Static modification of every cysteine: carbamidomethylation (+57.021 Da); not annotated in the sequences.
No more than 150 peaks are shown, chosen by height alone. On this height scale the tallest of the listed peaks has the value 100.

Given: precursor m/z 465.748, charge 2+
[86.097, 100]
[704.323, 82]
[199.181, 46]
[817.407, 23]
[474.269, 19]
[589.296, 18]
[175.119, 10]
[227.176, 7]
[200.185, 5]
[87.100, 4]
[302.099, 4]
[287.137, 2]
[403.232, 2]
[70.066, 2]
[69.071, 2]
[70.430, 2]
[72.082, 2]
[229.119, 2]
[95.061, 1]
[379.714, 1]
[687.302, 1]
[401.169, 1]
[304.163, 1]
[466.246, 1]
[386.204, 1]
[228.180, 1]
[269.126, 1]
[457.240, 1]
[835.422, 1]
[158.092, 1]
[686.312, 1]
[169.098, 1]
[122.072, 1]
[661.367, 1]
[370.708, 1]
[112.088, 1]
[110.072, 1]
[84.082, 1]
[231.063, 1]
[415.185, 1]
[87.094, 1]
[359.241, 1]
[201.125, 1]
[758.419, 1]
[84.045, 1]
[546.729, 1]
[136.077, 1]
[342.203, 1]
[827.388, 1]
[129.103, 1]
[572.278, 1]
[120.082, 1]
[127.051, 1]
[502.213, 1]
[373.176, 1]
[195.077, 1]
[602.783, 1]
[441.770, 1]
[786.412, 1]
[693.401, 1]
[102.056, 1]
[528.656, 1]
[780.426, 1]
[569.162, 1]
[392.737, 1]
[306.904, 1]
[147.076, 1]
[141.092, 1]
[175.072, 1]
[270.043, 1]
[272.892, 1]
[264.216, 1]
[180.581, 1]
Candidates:
1. IIDDAVER [99%]
Modifications: none
Elemental formula: C39H67N11O15
Intensity explained: 93%
Bond coverage: 7 of 7
Order taken from the database: none
Labelled peaks: 86.097 [L/I immonium] | 704.323 [y6] | 199.181 [a2] | 817.407 [y7] | 474.269 [y4] | 589.296 [y5] | 175.119 [y1] | 227.176 [b2] | 200.185 [a2 M+1] | 87.100 [L/I immonium M+1] | 302.099 [internal DDA] | 287.137 [y2-NH3] | 403.232 [y3] | 72.082 [V immonium] | 229.119 [internal ID] | 687.302 [y6-NH3] | 401.169 [internal DDAV] | 304.163 [y2] | 386.204 [y3-NH3] | 228.180 [b2 M+1] | 158.092 [y1-NH3] | 686.312 [y6-H2O] | 112.088 [R-NH3 immonium] | 231.063 [internal DD] | 415.185 [internal IDDA] | 201.125 [internal ID-CO] | 84.045 [E-H2O immonium] | 342.203 [b3] | 102.056 [E immonium]

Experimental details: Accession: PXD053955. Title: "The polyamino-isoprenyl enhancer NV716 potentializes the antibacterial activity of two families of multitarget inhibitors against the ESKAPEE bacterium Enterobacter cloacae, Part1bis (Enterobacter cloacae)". Taxon: Enterobacter cloacae. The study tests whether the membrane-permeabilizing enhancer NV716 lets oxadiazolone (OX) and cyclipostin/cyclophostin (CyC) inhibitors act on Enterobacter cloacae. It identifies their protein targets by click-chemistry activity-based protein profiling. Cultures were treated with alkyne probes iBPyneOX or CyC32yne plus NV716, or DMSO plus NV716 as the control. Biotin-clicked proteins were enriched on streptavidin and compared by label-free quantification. Digestion protease: trypsin. The experiment used Q Exactive Plus as its mass spectrometer. Multiply charged fragments may be listed at their singly charged m/z, since the data were charge-deconvoluted.